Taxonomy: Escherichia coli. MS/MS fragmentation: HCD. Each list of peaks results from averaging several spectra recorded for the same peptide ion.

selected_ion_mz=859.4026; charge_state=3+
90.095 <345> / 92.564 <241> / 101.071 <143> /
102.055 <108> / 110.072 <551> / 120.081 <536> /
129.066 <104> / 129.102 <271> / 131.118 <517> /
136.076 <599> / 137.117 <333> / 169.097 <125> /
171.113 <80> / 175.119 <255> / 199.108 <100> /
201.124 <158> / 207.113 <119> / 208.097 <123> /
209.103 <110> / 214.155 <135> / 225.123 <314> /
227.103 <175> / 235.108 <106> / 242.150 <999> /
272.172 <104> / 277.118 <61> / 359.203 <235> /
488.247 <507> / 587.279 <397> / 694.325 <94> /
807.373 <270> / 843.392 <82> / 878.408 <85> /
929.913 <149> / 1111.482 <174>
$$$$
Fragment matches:
| m/z | ion |
|---|---|
| 175.119 | y1 |
| 272.172 | y2 |
| 359.203 | y3 |
| 488.247 | y4 |
| 587.279 | y10(2+) |
| 694.325 | y12(2+) |
| 807.373 | y14(2+) |
| 878.408 | y16(2+) |
| 929.913 | y17(2+) |
| 1111.482 | y20(2+) |
| 242.150 | b2 |
| 225.123 | b2-17 |
| 214.155 | a2 |
| 169.097 | internal AP |
| 171.113 | internal TP-28 |
| 199.108 | internal TP |
| 201.124 | internal IS |
| 207.113 | internal SF-28 |
| 227.103 | internal PE |
| 235.108 | internal SF |
| 277.118 | internal FE |
| 101.071 | immonium Q |
| 102.055 | immonium E |
| 120.081 | immonium F |
Best hit: LQISFECAAPEVDETPRSDESPR, very high, 99%
Elemental formula: C108H170N30O41S
Matched intensity: 62%
Backbone bonds with an ion: 11 of 22
From protein: 7-methyl-GTP pyrophosphatase (yceF, P0A729)
Stretches of unproven order: L1-Q2, S4-E6, P10-E11, V12-D13, E14-D19